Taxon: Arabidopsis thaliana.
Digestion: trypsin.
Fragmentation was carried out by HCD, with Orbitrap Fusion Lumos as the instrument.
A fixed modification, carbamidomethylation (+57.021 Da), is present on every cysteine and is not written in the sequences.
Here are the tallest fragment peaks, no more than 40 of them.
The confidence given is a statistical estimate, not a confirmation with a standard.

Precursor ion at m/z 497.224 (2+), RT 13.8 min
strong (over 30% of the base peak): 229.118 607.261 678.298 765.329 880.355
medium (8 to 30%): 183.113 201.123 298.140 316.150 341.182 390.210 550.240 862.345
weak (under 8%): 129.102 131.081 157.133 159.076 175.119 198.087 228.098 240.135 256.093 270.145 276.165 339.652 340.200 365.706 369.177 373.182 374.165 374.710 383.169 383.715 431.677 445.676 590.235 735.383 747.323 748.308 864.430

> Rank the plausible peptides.
  LDSAGCNTR	99%

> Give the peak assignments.
175.119 y1, 276.165 y2, 390.210 y3, 550.240 y4, 607.261 y5, 678.298 y6, 339.652 y6(2+), 765.329 y7, 383.169 y7(2+), 880.355 y8, 229.118 b2, 316.150 b3, 373.182 y3-NH3, 590.235 y5-NH3, 747.323 y7-H2O, 748.308 y7-NH3, 374.165 y7-H2O(2+), 862.345 y8-H2O, 431.677 y8-H2O(2+), 298.140 b3-H2O, 369.177 b4-H2O, 201.123 a2, 131.081 int. SA-CO, 159.076 int. SA

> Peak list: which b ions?
b2 and b3.

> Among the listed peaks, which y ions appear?
y1, y2, y3, y4, y5, y6, y7 and y8.